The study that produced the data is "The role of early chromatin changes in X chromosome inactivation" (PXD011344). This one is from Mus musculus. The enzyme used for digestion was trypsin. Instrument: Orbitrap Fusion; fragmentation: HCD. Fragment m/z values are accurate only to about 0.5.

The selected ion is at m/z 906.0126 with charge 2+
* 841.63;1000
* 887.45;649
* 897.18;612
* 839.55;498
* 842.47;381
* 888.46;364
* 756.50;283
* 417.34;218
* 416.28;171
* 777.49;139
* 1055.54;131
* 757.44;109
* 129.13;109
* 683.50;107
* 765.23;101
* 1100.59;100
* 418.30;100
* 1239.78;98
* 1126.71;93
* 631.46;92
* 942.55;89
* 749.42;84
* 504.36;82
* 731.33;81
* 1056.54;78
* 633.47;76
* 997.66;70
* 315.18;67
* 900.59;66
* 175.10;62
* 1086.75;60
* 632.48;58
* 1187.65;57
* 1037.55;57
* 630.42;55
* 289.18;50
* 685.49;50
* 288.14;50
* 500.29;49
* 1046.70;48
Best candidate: KWQELEKLPLRENK
Est. probability: 0.99
Alternatives: none in contention
Molecular formula: C82H135N23O23
Monoisotopic mass: 1810.0101 Da
Explained intensity: 30%
Bonds covered: 7 of 13
Protein's organism: Mus musculus
Order not fixed by the main ion series: K1-W2, Q3-E4, P9-L10, R11-K14
Fragment annotation:
* 841.63;1000 "?"
* 887.45;649 "?"
* 897.18;612 "precursor-H2O++"
* 839.55;498 "?"
* 842.47;381 "?"
* 888.46;364 "?"
* 756.50;283 "y6"
* 417.34;218 "?"
* 416.28;171 "?"
* 777.49;139 "?"
* 1055.54;131 "b8"
* 757.44;109 "y6 M+1"
* 129.13;109 "y1-H2O"
* 683.50;107 "?"
* 765.23;101 "?"
* 1100.59;100 "?"
* 418.30;100 "?"
* 1239.78;98 "y10"
* 1126.71;93 "y9"
* 631.46;92 "?"
* 942.55;89 "b7"
* 749.42;84 "y12++"
* 504.36;82 "?"
* 731.33;81 "?"
* 1056.54;78 "b8 M+1"
* 633.47;76 "b10++"
* 997.66;70 "y8"
* 315.18;67 "b2"
* 900.59;66 "?"
* 175.10;62 "?"
* 1086.75;60 "?"
* 632.48;58 "?"
* 1187.65;57 "?"
* 1037.55;57 "b8-H2O"
* 630.42;55 "?"
* 289.18;50 "?"
* 685.49;50 "b5"
* 288.14;50 "?"
* 500.29;49 "?"
* 1046.70;48 "?"